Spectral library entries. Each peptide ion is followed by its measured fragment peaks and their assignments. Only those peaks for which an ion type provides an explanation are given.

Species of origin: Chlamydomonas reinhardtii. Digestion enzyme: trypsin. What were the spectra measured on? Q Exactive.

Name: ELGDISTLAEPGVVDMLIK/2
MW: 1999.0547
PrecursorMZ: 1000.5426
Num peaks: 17
286.142 9 internal LGD
415.186 22 b4
468.248 11 internal PGVVD
500.272 30 a5
528.263 12 b5
619.350 22 y5
718.418 11 y6
811.418 21 b8-H2O
829.431 45 b8
874.496 13 y8
882.453 12 b9-H2O
900.466 14 b9
971.553 100 y9
1029.507 8 b10
1082.577 13 y10-H2O
1100.592 31 y10
1284.728 17 y12
Confidence in the match: 99%

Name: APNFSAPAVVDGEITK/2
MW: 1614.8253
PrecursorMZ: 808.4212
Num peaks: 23
283.140 12 b3
359.174 20 internal PNF
402.212 17 a4
413.184 7 b4-NH3
430.214 14 b4
499.233 22 b5-H2O
500.210 8 b5-NH3
517.238 36 b5
547.308 16 y5
570.265 6 b6-H2O
588.279 47 b6
685.322 6 b7
756.368 23 b8
761.412 8 y7
799.410 14 precursor-H2O++
860.467 13 y8
931.511 12 y9
1028.564 64 y10
1099.599 11 y11
1186.633 29 y12
1447.738 11 y14
1544.788 46 y15
1615.841 100 precursor
Confidence in the match: 99%